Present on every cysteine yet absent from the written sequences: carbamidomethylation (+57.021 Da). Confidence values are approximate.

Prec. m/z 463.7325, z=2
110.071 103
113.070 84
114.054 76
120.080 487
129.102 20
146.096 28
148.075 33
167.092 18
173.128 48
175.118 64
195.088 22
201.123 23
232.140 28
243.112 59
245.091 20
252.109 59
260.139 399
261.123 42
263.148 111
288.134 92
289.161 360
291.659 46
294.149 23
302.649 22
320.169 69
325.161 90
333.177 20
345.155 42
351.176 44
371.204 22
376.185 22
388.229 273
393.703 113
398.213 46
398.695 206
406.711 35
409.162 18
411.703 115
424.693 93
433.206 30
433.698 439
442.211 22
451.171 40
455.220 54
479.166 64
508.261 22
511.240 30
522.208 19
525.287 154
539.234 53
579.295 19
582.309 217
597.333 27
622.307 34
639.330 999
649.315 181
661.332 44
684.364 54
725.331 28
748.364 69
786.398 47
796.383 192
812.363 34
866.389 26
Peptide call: (+26)-NFGGHVGGR
Probability: 0.90
Next best: none found
Modified residues: an acetaldehyde adduct on the N-terminus
Calculated mass: 925.4518 Da
Precursor error: -1.5 ppm
Share of listed intensity explained: 64%
Bonds covered: 8 of 8
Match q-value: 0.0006
Order not fixed by the main ion series: none
Annotation:
110.071,Imm-H
113.070,a1
120.080,Imm-F
167.092,internal GH-CO
175.118,y1
195.088,internal GH
232.140,y2
252.109,internal GGH
260.139,a2
263.148,y5(2+)
288.134,b2
289.161,y3
291.659,y6(2+)
320.169,y7(2+)
345.155,b3
351.176,internal GGHV
371.204,y4-NH3
388.229,y4
393.703,y8(2+)
455.220,prec-NH3(2+)
508.261,y5-NH3
511.240,a5
522.208,b5-NH3
525.287,y5
539.234,b5
582.309,y6
622.307,y7-NH3
639.330,y7
786.398,y8

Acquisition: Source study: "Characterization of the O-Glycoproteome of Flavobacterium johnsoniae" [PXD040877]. The analysed material came from Flavobacterium johnsoniae UW101. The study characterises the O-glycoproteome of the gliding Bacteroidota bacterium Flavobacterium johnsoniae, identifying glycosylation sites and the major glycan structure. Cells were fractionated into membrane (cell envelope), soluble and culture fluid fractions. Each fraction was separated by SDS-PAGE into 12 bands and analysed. Sample conditions: strain: UW101; extract: SDS-PAGE gel bands, trypsin digest. Peptides were produced with trypsin as the protease. Source instrument: Orbitrap Fusion Lumos.